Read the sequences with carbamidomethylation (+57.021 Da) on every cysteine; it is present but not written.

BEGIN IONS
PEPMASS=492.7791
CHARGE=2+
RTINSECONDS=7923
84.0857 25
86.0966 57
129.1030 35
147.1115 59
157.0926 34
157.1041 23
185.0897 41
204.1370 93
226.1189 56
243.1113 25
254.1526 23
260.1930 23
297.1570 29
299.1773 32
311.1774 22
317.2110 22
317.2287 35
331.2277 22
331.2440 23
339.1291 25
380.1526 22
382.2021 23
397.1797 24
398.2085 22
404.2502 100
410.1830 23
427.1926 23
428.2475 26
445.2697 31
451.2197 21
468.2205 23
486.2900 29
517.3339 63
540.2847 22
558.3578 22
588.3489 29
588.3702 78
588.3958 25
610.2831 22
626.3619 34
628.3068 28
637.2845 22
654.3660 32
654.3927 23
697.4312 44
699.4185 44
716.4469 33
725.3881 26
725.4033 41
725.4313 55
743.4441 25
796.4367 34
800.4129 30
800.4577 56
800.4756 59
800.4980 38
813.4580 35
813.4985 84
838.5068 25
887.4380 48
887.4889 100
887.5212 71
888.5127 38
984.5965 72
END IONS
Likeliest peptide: PSGNALNALK
Match confidence: confident, 99%
Chemical formula: C42H73N13O14
Monoisotopic mass: 983.5400 Da
Matched intensity: 27%
Bond coverage: 8 of 9
Residues the ladder does not order: N4-A5
Marked peaks:
  887.4889 y9
  147.1115 y1
  86.0966 imm(L/I)
  800.4577 y8
  185.0897 b2
  129.1030 y1-H2O
  157.0926 a2
  445.2697 y4
  428.2475 y4-NH3
  243.1113 int. GNA
  339.1291 b4-NH3
  743.4441 y7
  260.1930 y2
  427.1926 b5
  558.3578 y5
  637.2845 b7-NH3
  331.2277 y3
  540.2847 b6

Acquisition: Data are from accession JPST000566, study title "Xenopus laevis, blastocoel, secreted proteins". The sample was prepared from Xenopus laevis. Digestion protease: trypsin.